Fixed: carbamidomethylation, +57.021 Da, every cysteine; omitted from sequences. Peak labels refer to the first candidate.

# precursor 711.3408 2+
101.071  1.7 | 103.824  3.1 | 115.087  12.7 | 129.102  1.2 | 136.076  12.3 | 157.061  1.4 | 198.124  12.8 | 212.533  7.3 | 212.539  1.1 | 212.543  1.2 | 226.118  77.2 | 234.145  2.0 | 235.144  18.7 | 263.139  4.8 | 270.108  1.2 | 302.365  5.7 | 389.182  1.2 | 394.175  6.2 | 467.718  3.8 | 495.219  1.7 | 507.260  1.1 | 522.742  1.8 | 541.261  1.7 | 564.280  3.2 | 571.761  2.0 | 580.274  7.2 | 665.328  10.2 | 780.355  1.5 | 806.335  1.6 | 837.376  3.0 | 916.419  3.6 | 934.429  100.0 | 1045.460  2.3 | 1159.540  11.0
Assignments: 234.15 y2 +SK; 394.18 y3 +C; 507.26 y4 +I; 564.28 y5 +G; 665.33 y6 +T; 780.36 y7 +D; 837.38 y8 +G; 934.43 y9 +P; 467.72 y9(2+); 1159.54 y11 +PQ; 580.27 y11(2+); 263.14 b2 +VY; 129.10 y1-H2O; 916.42 y9-H2O; 1045.46 y10-NH3; 522.74 y10-H2O(2+); 571.76 y11-NH3(2+); 235.14 a2; 198.12 internal PQ-CO; 226.12 internal PQ; 270.11 internal PGD; 389.18 internal YPQ; 495.22 internal PQPGD; 541.26 internal PGDTGI; 101.07 immonium Q; 136.08 immonium Y
Sequence: VYPQPGDTGICSK
P(correct): 0.99
Competing matches: none in contention
PTMs: only the fixed ones | Error: +1.0 ppm | Backbone bonds with an ion: 9 of 12 | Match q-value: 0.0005 | Precursor neutral mass: 1420.667 Da | Order taken from the database: V1-Y2, P3-Q4, S12-K13

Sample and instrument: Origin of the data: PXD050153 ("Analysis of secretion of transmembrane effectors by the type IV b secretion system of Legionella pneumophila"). The origin of the sample is Legionella pneumophila. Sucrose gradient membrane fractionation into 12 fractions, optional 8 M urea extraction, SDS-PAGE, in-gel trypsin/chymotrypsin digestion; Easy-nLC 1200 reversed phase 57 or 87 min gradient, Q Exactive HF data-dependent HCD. The digest was prepared with trypsin. Ions fragmented via HCD.